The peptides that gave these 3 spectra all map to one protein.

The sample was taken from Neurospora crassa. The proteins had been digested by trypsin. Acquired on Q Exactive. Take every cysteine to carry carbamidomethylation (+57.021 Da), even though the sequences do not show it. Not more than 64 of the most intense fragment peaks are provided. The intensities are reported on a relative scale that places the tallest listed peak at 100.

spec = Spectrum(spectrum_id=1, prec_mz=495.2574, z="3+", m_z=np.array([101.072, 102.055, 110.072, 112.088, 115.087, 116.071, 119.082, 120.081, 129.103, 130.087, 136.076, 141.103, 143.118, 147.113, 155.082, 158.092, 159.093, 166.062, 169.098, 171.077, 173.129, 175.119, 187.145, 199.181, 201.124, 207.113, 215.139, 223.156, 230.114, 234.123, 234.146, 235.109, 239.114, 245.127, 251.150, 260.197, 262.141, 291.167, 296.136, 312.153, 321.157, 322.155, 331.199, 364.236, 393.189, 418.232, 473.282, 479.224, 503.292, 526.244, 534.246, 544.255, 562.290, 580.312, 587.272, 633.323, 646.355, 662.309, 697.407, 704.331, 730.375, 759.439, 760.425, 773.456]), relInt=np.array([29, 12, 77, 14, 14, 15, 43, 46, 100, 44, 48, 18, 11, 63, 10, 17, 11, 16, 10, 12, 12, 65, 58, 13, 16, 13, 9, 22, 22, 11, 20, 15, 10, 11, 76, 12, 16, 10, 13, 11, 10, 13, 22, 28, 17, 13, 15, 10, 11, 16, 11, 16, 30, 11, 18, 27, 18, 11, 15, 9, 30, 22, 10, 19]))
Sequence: TGHFTPIPAGSSPSK (0.99)
Annotation: y1-H2O at 129.103 | H immonium at 110.072 | y1 at 147.113 | F immonium at 120.081 | y1-NH3 at 130.087 | y8 at 730.375 | y6 at 562.290 | y7 at 633.323 | y3 at 331.199 | y2 at 234.146 | b5 at 544.255 | b5-H2O at 526.244 | y4 at 418.232 | b3 at 296.136 | b6-H2O^2 at 312.153 | b6^2 at 321.157

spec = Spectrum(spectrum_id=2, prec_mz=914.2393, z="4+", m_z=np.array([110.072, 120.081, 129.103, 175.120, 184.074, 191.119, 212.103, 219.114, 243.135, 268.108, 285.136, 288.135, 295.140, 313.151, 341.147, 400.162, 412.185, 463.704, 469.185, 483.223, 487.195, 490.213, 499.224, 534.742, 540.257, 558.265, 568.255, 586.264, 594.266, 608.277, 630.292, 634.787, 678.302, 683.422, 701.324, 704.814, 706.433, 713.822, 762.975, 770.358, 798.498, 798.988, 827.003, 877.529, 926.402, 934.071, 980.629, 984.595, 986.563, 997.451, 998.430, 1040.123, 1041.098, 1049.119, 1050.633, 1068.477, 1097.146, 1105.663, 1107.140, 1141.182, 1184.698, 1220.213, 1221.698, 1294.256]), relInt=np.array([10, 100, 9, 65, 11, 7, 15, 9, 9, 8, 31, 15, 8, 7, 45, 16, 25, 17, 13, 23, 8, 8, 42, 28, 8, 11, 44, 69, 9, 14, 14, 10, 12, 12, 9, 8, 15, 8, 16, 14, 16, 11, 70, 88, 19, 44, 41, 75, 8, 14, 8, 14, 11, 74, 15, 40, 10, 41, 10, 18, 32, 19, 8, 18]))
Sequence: FHDSVPGGEAAFASALETLTGALFQRPPLISAVKR (0.99)
Annotation: F immonium at 120.081 | y16^2 at 877.529 | y18^2 at 984.595 | y19^2 at 1049.119 | y15^2 at 827.003 | b5 at 586.264 | y1 at 175.120 | int. PGGE at 341.147 | b5-H2O at 568.255 | y17^2 at 934.071 | b10^2 at 499.224 | y9 at 980.629 | y20^2 at 1105.663 | b11 at 1068.477 | y22^2 at 1184.698 | b2 at 285.136 | b11^2 at 534.742 | int. PGGEA at 412.185 | int. PGGEAA at 483.223 | b9 at 926.402 | y23^2 at 1220.213 | y21^2 at 1141.182 | b9^2 at 463.704 | y13^2 at 762.975 | y14^2 at 798.498 | b3 at 400.162 | y12^2 at 706.433 | int. PGG at 212.103 | b12^2 at 608.277 | b10 at 997.451 | b4-H2O at 469.185 | b14-H2O^2 at 678.302 | a5 at 558.265 | y20-NH3^2 at 1097.146 | H immonium at 110.072 | b13-H2O^2 at 634.787 | int. LE at 243.135 | int. AF at 219.114 | b4 at 487.195 | b15-H2O^2 at 713.822 | int. AF-CO at 191.119

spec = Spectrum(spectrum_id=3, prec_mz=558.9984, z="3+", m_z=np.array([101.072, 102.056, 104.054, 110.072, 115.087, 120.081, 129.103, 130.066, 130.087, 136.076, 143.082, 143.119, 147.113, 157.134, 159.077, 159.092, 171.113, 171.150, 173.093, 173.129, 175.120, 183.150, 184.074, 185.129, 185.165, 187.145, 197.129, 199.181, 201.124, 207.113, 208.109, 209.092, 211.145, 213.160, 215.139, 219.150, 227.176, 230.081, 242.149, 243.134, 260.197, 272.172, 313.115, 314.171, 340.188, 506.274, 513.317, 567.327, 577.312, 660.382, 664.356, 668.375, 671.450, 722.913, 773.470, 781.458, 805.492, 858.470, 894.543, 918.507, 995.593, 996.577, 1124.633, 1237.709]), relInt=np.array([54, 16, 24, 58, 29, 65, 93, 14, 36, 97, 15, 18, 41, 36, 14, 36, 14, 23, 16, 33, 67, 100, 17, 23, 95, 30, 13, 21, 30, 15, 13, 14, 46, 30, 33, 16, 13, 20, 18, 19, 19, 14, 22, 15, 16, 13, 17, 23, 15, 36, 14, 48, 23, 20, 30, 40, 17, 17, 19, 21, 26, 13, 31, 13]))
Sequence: VIQPLETLLTTYKR (0.99)
Annotation: Y immonium at 136.076 | a2 at 185.165 | y1 at 175.120 | Q immonium at 101.072 | y5 at 668.375 | b7 at 781.458 | y9 at 1124.633 | b2 at 213.160 | y8 at 995.593 | y4 at 567.327 | y12-H2O^2 at 722.913 | b8 at 894.543 | int. PLE at 340.188 | E immonium at 102.056 | y10 at 1237.709

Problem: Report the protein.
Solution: H/ACA ribonucleoprotein complex subunit CBF5 (NCU01290, Q1K6T3).

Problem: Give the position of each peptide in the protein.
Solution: TGHFTPIPAGSSPSK (37-51), FHDSVPGGEAAFASALETLTGALFQRPPLISAVKR (130-164), VIQPLETLLTTYKR (258-271).

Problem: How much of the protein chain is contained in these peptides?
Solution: 64 out of 480 residues (13%).